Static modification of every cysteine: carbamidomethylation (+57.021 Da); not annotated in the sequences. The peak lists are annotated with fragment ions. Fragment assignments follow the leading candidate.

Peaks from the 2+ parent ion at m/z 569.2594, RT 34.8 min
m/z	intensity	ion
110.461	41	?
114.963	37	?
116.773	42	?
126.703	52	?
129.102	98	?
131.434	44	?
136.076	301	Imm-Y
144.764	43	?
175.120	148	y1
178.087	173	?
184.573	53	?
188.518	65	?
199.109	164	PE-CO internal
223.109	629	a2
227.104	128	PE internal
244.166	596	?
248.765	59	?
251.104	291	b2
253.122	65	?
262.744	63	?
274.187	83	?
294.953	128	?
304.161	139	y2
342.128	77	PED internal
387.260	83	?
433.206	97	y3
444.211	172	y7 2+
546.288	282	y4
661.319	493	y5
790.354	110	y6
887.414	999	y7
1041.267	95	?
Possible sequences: {"YSPEDLEER": 0.99}
Mods: none
Calculated monoisotopic mass: 1136.4986 Da
Share of listed intensity explained: 69%
Protein match: Gem-associated protein 6 (GEMIN6, Q8WXD5)
Location: 94-102
Species: Homo sapiens
Order taken from the database: Y1-S2

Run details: Origin (species): Homo sapiens. Frag. method: HCD.